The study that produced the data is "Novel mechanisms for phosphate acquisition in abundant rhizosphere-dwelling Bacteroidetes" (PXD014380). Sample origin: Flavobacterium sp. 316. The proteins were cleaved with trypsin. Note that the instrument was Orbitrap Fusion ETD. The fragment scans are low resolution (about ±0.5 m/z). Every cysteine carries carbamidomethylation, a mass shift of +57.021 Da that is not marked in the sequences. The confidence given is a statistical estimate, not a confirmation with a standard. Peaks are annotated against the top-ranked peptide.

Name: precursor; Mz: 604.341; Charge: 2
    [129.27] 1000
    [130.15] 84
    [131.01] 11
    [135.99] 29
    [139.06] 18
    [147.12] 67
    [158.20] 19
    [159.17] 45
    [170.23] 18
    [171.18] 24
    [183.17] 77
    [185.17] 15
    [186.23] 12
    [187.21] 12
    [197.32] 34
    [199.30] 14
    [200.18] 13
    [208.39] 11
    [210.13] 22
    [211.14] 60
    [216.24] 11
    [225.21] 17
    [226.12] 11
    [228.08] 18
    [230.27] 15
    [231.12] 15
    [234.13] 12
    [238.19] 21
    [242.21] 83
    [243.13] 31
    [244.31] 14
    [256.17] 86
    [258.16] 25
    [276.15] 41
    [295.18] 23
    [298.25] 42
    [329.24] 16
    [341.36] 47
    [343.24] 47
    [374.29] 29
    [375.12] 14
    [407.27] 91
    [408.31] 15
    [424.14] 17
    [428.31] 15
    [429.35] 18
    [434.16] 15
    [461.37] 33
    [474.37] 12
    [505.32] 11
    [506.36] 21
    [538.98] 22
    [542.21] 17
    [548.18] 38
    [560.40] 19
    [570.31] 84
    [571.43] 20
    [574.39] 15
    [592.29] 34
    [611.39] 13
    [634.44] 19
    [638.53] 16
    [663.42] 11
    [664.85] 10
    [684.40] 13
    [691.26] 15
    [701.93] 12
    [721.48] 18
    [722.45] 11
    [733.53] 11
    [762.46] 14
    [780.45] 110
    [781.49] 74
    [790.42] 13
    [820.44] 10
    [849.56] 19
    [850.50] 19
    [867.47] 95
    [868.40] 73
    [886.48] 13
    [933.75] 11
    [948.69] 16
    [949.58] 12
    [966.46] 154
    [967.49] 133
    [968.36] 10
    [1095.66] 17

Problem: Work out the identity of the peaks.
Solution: y1 147.12, y2 276.15, y3 407.27, y4 570.31, y6 780.45, y7 867.47, y8 966.46, b2 242.21, b3 341.36, y1-H2O 129.27, y2-H2O 258.16, imm. Y 135.99, y3 M+1 408.31, y4 M+1 571.43

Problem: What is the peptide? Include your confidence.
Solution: IKVSPLYMEK - confident

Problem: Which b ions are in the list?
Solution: b2 and b3.

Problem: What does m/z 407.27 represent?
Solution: The peak at m/z 407.27 is assigned to y3, which represents the last 3 residues (MEK), charge 1+.